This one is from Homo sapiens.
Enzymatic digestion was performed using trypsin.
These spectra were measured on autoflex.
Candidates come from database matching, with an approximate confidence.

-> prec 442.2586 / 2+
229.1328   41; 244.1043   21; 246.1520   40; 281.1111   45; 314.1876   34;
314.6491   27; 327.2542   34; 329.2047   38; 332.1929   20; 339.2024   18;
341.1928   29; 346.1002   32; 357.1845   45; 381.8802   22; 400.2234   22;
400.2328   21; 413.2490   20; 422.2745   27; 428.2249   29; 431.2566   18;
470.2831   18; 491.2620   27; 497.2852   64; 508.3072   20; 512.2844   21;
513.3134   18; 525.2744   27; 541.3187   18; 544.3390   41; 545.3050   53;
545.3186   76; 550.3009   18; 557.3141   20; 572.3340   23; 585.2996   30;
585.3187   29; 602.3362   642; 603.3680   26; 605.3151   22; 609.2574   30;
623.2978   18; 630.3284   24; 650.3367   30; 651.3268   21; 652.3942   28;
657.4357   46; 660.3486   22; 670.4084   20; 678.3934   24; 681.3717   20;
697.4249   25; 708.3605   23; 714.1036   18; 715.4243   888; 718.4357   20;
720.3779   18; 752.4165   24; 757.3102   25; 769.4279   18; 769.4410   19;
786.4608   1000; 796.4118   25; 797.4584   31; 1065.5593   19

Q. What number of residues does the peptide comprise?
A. Peptide length = 8 residues.

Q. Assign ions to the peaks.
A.
* 545.3186 = y4
* 602.3362 = y5 +G
* 715.4243 = y6 +L
* 786.4608 = y7 +A
* 339.2024 = b4
* 585.3187 = y5-NH3
* 769.4410 = y7-NH3

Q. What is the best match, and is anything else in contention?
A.
- PALGWLAR, high